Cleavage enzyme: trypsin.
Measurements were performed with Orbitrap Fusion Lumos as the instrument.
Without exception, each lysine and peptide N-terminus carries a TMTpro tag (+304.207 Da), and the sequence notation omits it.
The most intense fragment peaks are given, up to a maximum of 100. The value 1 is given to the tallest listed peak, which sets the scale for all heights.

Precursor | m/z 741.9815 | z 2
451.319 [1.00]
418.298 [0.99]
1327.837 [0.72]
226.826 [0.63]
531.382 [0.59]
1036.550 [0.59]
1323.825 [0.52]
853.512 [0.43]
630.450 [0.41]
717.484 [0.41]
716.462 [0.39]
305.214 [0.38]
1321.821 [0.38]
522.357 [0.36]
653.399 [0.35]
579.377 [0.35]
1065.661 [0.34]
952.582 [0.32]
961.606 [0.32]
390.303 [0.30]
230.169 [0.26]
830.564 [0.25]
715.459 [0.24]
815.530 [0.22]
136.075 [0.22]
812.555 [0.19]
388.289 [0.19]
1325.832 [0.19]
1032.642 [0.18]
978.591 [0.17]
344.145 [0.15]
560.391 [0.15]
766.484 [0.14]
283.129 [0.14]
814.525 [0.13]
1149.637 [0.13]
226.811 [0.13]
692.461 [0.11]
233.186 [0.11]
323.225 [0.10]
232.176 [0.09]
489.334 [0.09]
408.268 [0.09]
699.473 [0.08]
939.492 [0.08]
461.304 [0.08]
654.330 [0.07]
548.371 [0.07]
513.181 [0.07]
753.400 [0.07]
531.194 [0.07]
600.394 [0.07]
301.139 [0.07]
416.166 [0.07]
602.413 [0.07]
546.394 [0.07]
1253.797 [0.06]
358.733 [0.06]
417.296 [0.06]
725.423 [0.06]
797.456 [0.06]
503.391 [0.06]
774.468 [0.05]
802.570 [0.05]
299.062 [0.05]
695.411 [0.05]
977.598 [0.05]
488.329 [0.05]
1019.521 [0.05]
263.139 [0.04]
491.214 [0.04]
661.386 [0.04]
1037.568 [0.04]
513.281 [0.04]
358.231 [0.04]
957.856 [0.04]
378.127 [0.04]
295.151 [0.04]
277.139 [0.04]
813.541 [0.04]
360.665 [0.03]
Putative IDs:
1. IIVSLMAK: 0.99
Error: -1.1 ppm | Intensity explained: 46% | Cleavages seen: 7 of 7 | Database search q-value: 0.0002 | Neutral mass: 1481.948 Da | Residues the ladder does not order: none
Matched peaks: 305.21 is cleaved tag, 390.30 is a1, 418.30 is b1, 451.32 is y1, 503.39 is a2, 522.36 is y2, 531.38 is b2, 630.45 is b3, 653.40 is y3, 699.47 is b4-H2O, 717.48 is b4, 766.48 is y4, 802.57 is a5, 812.56 is b5-H2O, 830.56 is b5, 853.51 is y5, 952.58 is y6, 961.61 is b6, 1032.64 is b7, 1065.66 is y7
Further peaks fit a co-eluting peptide: LALNVYVLPSVVNEVHR (3+), giving 489.33 is b2, 654.33 is y5, 716.46 is b4, 753.40 is y6, 815.53 is b5, 978.59 is b6, 1036.55 is y9, 1149.64 is y10